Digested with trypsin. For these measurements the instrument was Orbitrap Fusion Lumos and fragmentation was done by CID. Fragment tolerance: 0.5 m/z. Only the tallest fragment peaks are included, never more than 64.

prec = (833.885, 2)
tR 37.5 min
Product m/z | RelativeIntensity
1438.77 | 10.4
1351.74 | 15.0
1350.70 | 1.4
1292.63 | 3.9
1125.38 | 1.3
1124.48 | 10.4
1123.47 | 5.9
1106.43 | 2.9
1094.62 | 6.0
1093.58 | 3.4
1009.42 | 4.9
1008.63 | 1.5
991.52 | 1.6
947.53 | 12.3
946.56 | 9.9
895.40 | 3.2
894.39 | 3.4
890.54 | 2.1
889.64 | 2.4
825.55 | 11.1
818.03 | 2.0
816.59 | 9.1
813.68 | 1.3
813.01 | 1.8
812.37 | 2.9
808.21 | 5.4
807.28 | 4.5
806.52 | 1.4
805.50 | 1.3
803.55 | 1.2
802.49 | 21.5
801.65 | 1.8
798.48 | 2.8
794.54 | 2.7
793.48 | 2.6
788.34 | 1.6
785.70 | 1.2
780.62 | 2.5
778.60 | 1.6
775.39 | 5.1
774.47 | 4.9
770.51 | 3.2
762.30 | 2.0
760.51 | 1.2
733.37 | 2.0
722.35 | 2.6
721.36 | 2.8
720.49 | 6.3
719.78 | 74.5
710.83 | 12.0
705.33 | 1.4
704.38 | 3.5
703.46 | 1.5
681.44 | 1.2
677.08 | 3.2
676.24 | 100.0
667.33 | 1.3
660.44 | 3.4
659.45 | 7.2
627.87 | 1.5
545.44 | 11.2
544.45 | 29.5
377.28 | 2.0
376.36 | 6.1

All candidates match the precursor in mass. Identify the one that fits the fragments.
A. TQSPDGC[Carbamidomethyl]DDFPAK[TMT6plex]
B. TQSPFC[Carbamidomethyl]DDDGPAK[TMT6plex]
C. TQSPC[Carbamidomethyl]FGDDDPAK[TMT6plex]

Answer: C
Matching the b and y ions to the spectrum gives 7 for A, 9 for B and 14 for C.

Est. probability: 99%
Explained peaks: 376.36 [y1], 377.28 [y1 isotope], 544.45 [y3], 545.44 [y3 isotope], 659.45 [y4], 660.44 [y4 isotope], 676.24 [y10++], 704.38 [b6-NH3], 705.33 [b6-NH3 isotope], 719.78 [y11++], 721.36 [b6], 774.47 [y5], 889.64 [y6], 946.56 [y7], 1093.58 [y8], 1106.43 [b10-NH3], 1123.47 [b10]